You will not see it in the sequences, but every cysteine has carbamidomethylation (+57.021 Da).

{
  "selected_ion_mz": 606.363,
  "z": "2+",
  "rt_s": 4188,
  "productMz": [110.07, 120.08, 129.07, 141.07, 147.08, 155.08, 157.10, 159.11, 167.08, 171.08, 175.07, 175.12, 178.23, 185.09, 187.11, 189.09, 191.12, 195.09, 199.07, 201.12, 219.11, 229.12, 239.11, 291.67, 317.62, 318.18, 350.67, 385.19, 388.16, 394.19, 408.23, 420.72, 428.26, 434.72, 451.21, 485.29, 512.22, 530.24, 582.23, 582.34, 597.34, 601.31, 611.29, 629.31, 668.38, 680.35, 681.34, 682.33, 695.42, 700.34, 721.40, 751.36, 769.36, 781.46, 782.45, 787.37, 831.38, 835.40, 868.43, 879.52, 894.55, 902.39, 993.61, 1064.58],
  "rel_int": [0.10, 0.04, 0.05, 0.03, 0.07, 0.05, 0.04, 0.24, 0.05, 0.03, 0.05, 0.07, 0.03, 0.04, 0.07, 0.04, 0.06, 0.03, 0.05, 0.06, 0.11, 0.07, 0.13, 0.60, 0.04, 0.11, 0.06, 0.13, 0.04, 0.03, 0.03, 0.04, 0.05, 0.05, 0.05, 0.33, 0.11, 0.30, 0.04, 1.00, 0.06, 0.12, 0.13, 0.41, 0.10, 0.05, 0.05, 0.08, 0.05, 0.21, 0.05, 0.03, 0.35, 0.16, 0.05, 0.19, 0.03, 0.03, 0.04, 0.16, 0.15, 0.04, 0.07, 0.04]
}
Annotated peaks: 597.34 -> y5 | 668.38 -> y6 +A | 781.46 -> y7 +I | 894.55 -> y8 +L | 993.61 -> y9 +V | 219.11 -> b2 +AF | 318.18 -> b3 +V | 201.12 -> y2-NH3 | 191.12 -> a2 | 110.07 -> H immonium | 120.08 -> F immonium
Best candidate: AFVLIALHEAK (confidence 75%)
Precursor neutral mass: 1210.711 Da

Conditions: Taxonomy: Mus musculus. Recorded for this sample: strain: MIN6; material: small extracellular vesicles from beta cells; treatment: pro-inflammatory cytokines. Protease: trypsin. Measured on Orbitrap Fusion Lumos (HCD).